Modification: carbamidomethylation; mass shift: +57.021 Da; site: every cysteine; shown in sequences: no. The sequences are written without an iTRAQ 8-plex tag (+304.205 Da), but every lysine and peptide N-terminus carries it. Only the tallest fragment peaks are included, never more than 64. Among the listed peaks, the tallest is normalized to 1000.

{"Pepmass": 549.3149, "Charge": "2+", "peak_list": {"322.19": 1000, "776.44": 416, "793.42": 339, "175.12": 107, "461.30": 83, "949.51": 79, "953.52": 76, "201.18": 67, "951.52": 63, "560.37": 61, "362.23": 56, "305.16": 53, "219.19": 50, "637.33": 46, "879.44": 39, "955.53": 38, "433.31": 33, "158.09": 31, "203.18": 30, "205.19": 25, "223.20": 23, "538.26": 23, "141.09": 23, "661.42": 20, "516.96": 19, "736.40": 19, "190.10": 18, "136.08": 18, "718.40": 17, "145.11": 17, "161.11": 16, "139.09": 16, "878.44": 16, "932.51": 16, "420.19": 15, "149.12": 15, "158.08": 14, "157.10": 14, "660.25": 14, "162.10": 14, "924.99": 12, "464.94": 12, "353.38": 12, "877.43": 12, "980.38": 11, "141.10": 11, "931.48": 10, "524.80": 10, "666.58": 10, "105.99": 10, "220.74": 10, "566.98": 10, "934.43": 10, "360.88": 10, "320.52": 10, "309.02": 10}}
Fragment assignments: {"175.12": "y1", "322.19": "y2", "538.26": "y4", "637.33": "y5", "736.40": "y6", "362.23": "b1", "461.30": "b2", "560.37": "b3", "661.42": "b4", "776.44": "b5", "158.09": "y1-NH3", "305.16": "y2-NH3", "420.19": "y3-NH3", "718.40": "y6-H2O", "433.31": "a2"}
Peptide matches:
- GVVTDFR: 99%
Mods: only the fixed ones; Monoisotopic mass: 1096.6184 Da; Backbone bonds with an ion: 6 of 6; Measured neutral mass: 1096.615 Da

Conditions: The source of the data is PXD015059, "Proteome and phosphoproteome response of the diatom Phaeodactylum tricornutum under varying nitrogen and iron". Sample origin: Phaeodactylum tricornutum. The sample: material: cells; fraction: fraction 4. The instrument was LTQ Orbitrap Velos.